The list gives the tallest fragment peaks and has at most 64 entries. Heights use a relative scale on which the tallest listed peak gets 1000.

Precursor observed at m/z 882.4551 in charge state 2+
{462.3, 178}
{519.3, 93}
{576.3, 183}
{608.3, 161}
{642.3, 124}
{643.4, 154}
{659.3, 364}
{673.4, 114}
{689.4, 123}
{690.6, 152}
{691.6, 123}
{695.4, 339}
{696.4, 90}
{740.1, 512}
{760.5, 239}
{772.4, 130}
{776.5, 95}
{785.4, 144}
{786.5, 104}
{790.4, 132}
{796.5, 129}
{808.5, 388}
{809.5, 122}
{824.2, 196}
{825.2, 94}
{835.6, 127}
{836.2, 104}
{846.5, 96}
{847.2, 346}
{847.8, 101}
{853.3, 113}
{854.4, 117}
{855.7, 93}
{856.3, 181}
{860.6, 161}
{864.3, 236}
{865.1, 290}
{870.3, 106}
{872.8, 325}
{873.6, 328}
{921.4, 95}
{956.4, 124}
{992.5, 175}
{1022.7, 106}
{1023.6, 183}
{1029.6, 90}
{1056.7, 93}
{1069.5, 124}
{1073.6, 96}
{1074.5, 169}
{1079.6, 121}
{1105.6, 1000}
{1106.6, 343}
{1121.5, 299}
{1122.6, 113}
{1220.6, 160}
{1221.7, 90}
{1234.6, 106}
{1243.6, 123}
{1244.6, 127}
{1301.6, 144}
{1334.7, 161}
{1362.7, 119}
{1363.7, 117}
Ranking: {"LMNANDPSILSGYLQK": "almost certain, 99%"}
Modifications: none | Chemical formula: C77H126N20O25S | Precursor mass error: +1.9 ppm | Matched intensity: 38% | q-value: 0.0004 | Residues whose order the peaks leave open: L1-M2, N3-A4, P7-S8, G12-K16
Matched peaks: 608.3 y5 | 642.3 b6-NH3 | 659.3 b6 | 695.4 y6 | 696.4 y6 isotope | 760.5 y14²⁺ | 790.4 y7-H2O | 808.5 y7 | 809.5 y7 isotope | 873.6 p-H2O²⁺ | 921.4 y8 | 956.4 b9 | 1069.5 b10 | 1105.6 y10 | 1106.6 y10 isotope | 1220.6 y11 | 1221.7 y11 isotope | 1334.7 y12

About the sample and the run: Material from Magallana gigas was analysed. Recorded for this sample: material: gill mitochondria; extract: phosphoprotein-enriched mitochondrial proteins. The digesting enzyme was trypsin. Fragment m/z values are accurate only to about 0.5.